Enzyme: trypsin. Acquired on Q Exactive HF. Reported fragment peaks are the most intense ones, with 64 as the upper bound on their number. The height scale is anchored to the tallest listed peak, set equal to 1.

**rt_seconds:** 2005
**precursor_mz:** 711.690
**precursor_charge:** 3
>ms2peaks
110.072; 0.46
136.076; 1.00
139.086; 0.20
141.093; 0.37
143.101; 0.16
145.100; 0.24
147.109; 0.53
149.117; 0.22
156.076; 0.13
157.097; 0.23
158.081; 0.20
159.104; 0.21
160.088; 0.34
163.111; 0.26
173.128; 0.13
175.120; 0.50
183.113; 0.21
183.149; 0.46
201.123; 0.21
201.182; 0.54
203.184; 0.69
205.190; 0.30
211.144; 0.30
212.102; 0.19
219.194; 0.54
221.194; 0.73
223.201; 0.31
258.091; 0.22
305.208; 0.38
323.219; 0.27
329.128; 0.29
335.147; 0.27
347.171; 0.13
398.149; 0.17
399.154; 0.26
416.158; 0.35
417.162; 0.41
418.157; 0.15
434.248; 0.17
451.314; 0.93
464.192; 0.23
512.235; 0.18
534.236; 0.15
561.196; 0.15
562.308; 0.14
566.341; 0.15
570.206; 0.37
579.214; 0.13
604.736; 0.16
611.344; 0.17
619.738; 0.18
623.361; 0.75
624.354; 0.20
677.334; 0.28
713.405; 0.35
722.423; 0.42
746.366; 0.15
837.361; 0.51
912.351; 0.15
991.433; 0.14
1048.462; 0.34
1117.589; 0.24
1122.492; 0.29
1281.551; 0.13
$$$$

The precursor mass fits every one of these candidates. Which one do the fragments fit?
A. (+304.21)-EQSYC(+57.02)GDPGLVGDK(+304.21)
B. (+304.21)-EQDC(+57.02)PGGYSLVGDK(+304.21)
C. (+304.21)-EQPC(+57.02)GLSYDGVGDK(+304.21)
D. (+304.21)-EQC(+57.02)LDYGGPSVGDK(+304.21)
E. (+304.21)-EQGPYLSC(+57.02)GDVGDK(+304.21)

(+304.21)-EQDC(+57.02)PGGYSLVGDK(+304.21), labeled B.

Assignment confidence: confident
What each peak is:
136.076: immonium Y
212.102: internal PGG
305.208: cleaved tag
434.248: b1
451.314: y1
562.308: b2
566.341: y2
623.361: y3
677.334: b3
722.423: y4
837.361: b4
991.433: b6
1048.462: b7